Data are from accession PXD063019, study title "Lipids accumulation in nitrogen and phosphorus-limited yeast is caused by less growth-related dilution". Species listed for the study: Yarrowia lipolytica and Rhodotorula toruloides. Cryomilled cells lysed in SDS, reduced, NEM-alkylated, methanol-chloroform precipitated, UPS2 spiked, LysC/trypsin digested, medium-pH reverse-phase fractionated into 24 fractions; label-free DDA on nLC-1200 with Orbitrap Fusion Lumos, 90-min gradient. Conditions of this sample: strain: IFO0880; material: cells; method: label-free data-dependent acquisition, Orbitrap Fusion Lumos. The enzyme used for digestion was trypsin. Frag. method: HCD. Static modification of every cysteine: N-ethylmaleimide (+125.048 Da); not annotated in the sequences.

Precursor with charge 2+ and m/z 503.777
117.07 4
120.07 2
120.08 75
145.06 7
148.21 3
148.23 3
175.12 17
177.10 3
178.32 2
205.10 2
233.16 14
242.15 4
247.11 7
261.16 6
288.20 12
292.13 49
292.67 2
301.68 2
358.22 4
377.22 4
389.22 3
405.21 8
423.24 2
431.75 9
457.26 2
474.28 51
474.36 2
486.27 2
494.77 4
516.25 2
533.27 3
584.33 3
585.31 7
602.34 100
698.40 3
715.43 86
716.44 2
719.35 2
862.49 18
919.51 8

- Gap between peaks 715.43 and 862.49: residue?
  The observed gap, 147.06, agrees with the residue mass of phenylalanine (F), 147.07.

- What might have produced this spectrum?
  SGFLQWLR (prob. 99%)

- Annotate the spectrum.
  * 117.07 = a2
* 120.08 = imm(F)
* 145.06 = b2
* 175.12 = y1
* 177.10 = GF-CO internal
* 205.10 = GF internal
* 233.16 = FL-CO internal
* 242.15 = LQ internal
* 261.16 = FL internal
* 288.20 = y2
* 292.13 = b3
* 301.68 = y4²⁺
* 358.22 = y5²⁺
* 377.22 = a4
* 389.22 = FLQ internal
* 405.21 = b4
* 423.24 = y6-NH3²⁺
* 431.75 = y6²⁺
* 457.26 = y3-NH3
* 474.28 = y3
* 494.77 = p-H2O²⁺
* 516.25 = b5-NH3
* 533.27 = b5
* 584.33 = y4-H2O
* 585.31 = y4-NH3
* 602.34 = y4
* 698.40 = y5-NH3
* 715.43 = y5
* 719.35 = b6
* 862.49 = y6
* 919.51 = y7